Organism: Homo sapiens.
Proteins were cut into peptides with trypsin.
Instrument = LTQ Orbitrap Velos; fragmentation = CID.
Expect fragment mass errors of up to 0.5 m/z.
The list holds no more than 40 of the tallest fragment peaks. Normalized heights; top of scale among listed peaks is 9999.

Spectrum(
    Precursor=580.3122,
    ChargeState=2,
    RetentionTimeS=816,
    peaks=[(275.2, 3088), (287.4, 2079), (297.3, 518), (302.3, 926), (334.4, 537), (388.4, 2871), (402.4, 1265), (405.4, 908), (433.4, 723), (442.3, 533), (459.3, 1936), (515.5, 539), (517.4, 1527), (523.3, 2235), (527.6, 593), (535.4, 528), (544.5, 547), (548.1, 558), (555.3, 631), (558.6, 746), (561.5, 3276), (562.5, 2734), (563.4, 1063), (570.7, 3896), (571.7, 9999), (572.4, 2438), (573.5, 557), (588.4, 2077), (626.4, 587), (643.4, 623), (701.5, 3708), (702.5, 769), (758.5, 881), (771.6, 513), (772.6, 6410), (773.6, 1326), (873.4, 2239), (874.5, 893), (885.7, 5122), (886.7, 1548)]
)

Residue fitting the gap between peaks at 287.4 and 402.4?
The gap equals 115.0 and corresponds to aspartate (D), which has a residue mass of 115.0.

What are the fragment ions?
m/z 287.4: y2 +K[Label:13C(6)]K[Label:13C(6)]
m/z 402.4: y3 +D
m/z 517.4: y4 +D
m/z 588.4: y5 +A
m/z 701.5: y6 +L
m/z 772.6: y7 +A
m/z 885.7: y8 +L
m/z 523.3: y9++ +C[Carbamidomethyl]
m/z 275.2: b2 +NC[Carbamidomethyl]
m/z 388.4: b3 +L
m/z 459.3: b4 +A
m/z 572.4: b5 +L
m/z 643.4: b6 +A
m/z 758.5: b7 +D
m/z 873.4: b8 +D
m/z 442.3: b4-NH3
m/z 555.3: b5-NH3
m/z 626.4: b6-NH3
m/z 544.5: a5
m/z 571.7: prec-H2O++
m/z 573.5: b5 iso1
m/z 702.5: y6 iso1
m/z 773.6: y7 iso1
m/z 874.5: b8 iso1
m/z 886.7: y8 iso1

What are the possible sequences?
NC[Carbamidomethyl]LALADDK[Label:13C(6)]K[Label:13C(6)]
Reliability: secure, 99%